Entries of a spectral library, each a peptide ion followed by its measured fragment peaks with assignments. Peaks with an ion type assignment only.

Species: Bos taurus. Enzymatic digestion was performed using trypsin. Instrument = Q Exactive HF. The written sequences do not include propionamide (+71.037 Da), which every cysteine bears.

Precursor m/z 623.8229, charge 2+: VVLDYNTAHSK
86.097, 63 L/I immonium / 110.071, 20 H immonium / 129.102, 21 y1-H2O / 136.076, 25 Y immonium / 147.112, 16 y1 / 171.149, 100 a2 /
199.144, 59 b2 / 371.202, 13 y3 / 524.758, 17 y9²⁺ / 820.397, 23 y7 / 935.414, 41 y8 / 1048.498, 35 y9
Chance of being right: 0.98

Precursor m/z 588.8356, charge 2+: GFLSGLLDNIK
84.081, 6 K-NH3 immonium / 86.097, 100 L/I immonium / 87.056, 3 N immonium / 120.081, 30 F immonium / 129.102, 7 y1-H2O / 130.087, 6 y1-NH3 /
147.113, 9 y1 / 173.129, 5 LS-CO internal / 177.102, 45 a2 / 201.123, 12 LS internal / 205.097, 39 b2 / 229.120, 3 LD internal /
240.135, 3 LSG-H2O internal / 258.145, 7 LSG internal / 318.182, 9 b3 / 343.161, 3 LDN internal / 357.214, 3 y3-NH3 / 371.228, 3 LSGL internal /
374.243, 8 y3 / 405.211, 4 b4 / 472.240, 2 y4-NH3 / 489.271, 8 y4 / 560.315, 3 y10²⁺ / 579.825, 2 p-H2O²⁺ /
602.350, 12 y5 / 715.432, 6 y6 / 772.458, 21 y7 / 842.465, 2 y8-NH3 / 859.488, 36 y8 / 972.579, 10 y9
Chance of being right: 0.99

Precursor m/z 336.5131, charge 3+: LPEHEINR
70.066, 59 P immonium / 84.045, 7 E-H2O immonium / 86.097, 100 L/I immonium / 102.055, 4 E immonium / 110.071, 17 H immonium / 112.087, 3 R-NH3 immonium /
175.119, 12 y1 / 199.107, 8 PE-CO internal / 227.102, 5 PE internal / 249.098, 3 EH-H2O internal / 267.107, 3 EH internal / 289.162, 4 y2 /
298.819, 8 y7³⁺ / 334.676, 33 y5²⁺ / 390.192, 8 y6-H2O²⁺ / 390.686, 5 y6-NH3²⁺ / 399.199, 4 y6²⁺ / 402.244, 6 y3 /
447.724, 23 y7²⁺ / 531.288, 11 y4 / 668.344, 12 y5 / 797.389, 3 y6
Chance of being right: 0.99

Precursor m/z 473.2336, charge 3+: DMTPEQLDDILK
101.071, 47 Q immonium / 102.055, 44 E immonium / 129.102, 53 y1-H2O / 130.086, 29 y1-NH3 / 147.112, 59 y1 / 199.107, 37 TP internal /
201.124, 15 LD-CO internal / 219.079, 70 a2 / 227.103, 35 PE internal / 229.118, 14 LD internal / 242.185, 13 y2-H2O / 247.075, 37 b2 /
260.196, 70 y2 / 344.147, 42 LDD internal / 348.120, 35 b3 / 355.161, 38 PEQ internal / 373.280, 22 y3 / 413.737, 12 y7-H2O²⁺ /
488.306, 24 y4 / 603.333, 100 y5 / 716.414, 62 y6
Chance of being right: 0.99